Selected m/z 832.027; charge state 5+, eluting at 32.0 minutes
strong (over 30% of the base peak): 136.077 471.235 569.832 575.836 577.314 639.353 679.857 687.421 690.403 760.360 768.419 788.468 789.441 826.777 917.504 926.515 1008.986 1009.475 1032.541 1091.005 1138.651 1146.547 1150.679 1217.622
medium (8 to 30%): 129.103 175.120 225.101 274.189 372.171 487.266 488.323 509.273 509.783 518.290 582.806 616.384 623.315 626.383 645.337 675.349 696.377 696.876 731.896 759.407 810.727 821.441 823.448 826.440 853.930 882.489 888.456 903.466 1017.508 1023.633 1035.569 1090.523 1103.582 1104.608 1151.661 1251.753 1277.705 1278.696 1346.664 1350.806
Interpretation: SHFVPDNIEVNQGDHVDLYLTNIEQQPNITHGLAISK (0.60)
Fragment ions:
- y11, 1150.679
- y11++, 575.836
- y12, 1278.696
- y14++, 768.419
- b2, 225.101
- b3, 372.171
- b4, 471.235
- b18++, 1008.986
- b19++, 1090.523
- y1-H2O, 129.103
- y14-H2O++, 759.407
- imm. Y, 136.077
Probable co-eluting peptide: IIRDGEILLDIVEEKDASPSQR [z=3] - y1 175.120, y4 487.266, y6 645.337, y9 1017.508, b9 1023.633, y10 1146.547, b11 1251.753, b12 1350.806

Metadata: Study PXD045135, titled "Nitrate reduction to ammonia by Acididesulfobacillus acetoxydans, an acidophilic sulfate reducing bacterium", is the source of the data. The sample analysed here came from Acididesulfobacillus acetoxydans. Protease for the digest: trypsin. The peptide ions were fragmented by HCD; the mass spectrometer was Orbitrap Exploris 480.